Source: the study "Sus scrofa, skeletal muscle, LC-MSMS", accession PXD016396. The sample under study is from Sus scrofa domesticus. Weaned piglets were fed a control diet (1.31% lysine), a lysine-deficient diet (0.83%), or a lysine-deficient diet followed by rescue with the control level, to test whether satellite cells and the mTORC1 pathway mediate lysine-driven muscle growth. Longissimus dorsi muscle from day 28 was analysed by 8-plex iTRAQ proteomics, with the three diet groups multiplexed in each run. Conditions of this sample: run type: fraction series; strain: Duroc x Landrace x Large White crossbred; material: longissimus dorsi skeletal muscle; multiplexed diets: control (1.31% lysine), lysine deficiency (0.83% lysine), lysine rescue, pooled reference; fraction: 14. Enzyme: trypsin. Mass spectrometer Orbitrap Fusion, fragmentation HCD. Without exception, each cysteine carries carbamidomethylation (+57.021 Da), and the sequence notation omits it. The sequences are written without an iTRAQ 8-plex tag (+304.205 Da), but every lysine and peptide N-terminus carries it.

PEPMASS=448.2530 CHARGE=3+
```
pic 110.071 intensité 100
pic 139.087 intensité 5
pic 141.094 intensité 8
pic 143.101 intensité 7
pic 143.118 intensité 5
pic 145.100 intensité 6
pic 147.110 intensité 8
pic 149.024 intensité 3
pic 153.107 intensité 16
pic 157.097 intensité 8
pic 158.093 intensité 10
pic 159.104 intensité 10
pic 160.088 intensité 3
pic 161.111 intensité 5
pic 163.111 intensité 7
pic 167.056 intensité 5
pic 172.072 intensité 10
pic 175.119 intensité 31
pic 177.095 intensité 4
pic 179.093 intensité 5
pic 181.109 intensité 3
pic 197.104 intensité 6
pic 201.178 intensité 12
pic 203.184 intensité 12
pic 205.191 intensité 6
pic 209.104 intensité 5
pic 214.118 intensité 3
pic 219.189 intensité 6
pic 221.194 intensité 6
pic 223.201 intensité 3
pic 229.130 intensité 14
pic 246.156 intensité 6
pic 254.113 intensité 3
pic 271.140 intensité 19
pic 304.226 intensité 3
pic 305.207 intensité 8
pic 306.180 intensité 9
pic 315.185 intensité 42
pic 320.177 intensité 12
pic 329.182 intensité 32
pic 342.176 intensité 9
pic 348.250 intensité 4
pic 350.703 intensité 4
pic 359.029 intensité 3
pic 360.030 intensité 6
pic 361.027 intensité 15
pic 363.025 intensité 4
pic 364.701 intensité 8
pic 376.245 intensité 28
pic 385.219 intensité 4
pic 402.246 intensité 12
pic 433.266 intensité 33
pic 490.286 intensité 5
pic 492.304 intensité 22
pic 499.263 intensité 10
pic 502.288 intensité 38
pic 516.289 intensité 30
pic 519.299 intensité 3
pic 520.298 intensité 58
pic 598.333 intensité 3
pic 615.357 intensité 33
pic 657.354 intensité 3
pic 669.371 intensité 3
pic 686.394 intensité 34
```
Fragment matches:
175.119	y1
246.156	y2
402.246	y4
516.289	y5
615.357	y6
686.394	y7
376.245	b1
433.266	b2
520.298	b3
657.354	b4
329.182	b4 2+
364.701	b5 2+
158.093	y1-NH3
229.130	y2-NH3
385.219	y4-NH3
499.263	y5-NH3
598.333	y6-NH3
669.371	y7-NH3
502.288	b3-H2O
320.177	b4-H2O 2+
348.250	a1
492.304	a3
157.097	internal-GV
172.072	internal-NG
181.109	internal-HA-CO
209.104	internal-HA
214.118	internal-VN
271.140	internal-VNG
342.176	internal-AVNG
110.071	imm H
First choice: AGSHAVNGVAR, probability 0.99
PTMs: only the fixed ones
Elemental formula: C49[13C]7H95N20[15N]O17
Precursor mass error: -3.6 ppm
Termini: one end was not made by the enzyme
Residues whose order the peaks leave open: G8-V9